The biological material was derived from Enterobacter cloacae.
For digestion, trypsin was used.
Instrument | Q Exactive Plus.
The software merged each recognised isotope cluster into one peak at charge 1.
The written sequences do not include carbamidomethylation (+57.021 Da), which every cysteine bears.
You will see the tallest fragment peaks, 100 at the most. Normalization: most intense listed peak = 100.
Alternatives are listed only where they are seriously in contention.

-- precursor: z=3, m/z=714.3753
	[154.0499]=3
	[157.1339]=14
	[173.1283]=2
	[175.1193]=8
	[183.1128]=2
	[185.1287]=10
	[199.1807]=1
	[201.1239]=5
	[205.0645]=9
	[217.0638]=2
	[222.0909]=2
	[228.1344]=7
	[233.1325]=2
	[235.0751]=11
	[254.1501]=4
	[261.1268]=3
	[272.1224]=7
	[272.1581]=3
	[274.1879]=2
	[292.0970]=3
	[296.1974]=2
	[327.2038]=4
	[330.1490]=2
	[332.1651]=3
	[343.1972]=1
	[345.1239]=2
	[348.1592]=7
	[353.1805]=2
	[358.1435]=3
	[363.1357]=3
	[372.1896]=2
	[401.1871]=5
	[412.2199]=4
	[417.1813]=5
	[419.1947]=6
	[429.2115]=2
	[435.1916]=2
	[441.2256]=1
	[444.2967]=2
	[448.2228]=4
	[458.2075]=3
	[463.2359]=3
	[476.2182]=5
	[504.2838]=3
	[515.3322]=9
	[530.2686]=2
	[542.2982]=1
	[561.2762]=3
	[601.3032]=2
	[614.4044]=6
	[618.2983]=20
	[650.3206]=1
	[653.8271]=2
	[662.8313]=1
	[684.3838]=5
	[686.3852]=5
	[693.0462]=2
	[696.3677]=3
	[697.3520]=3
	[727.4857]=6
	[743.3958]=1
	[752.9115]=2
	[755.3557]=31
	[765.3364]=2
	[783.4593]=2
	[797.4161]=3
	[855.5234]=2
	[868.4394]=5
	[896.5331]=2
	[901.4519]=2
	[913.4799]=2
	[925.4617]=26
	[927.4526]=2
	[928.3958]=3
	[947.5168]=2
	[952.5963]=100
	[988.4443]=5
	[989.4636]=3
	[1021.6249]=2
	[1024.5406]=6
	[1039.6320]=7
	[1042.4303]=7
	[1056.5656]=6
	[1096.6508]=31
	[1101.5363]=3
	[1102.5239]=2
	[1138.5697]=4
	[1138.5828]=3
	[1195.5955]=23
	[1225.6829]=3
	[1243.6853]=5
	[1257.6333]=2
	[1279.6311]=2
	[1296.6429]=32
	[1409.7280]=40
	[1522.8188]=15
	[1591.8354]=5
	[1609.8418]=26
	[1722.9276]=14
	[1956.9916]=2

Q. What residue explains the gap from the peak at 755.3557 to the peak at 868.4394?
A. The step is 113.0837; leucine or isoleucine (L/I) has residue mass 113.0841 and matches it.

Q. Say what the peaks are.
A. 175.12: y1+ +R; 561.28: y6+; 618.30: y7+ +G; 755.36: y8+ +H; 868.44: y9+ +I; 925.46: y10+ +G; 463.24: y10++; 1138.57: y12+ +NV; 1195.60: y13+ +G; 1296.64: y14+ +T; 1409.73: y15+ +L; 1522.82: y16+ +I; 1609.84: y17+ +S; 1722.93: y18+ +L; 1956.99: y20+ +SM(+15.99); 185.13: b2+ +AI; 272.16: b3+ +S; 419.19: b4+ +M(+15.99); 696.37: y15-H2O++; 1591.84: y17-H2O+; 254.15: b3-H2O+; 401.19: b4-H2O+; 601.30: b6-H2O+; 157.13: a2+; 693.05: precursor-CH4SO+++; 173.13: IS-CO internal; 183.11: IS-H2O internal; 201.12: IS internal; 217.06: SM(+15.99)-H2O internal; 233.13: M(+15.99)L-CO internal; 235.08: SM(+15.99) internal; 261.13: M(+15.99)L internal; 330.15: ISM(+15.99)-H2O internal; 348.16: ISM(+15.99) internal; 372.19: TGNV internal; 435.19: SM(+15.99)LS internal

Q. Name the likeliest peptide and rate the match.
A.
  AISM(+15.99)LSILTGNVGIHGGNSGAR, 0.99

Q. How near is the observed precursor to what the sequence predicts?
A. Referenced to the computed m/z of 714.3759, the error is -0.8 ppm.

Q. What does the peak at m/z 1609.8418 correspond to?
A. m/z 1609.8418 is y17+: the last 17 residues (SILTGNVGIHGGNSGAR), charge 1+.

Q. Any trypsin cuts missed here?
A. No, none.

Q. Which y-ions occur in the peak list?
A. y1, y6, y7, y8, y9, y10, y12, y13, y14, y15, y16, y17, y18 and y20.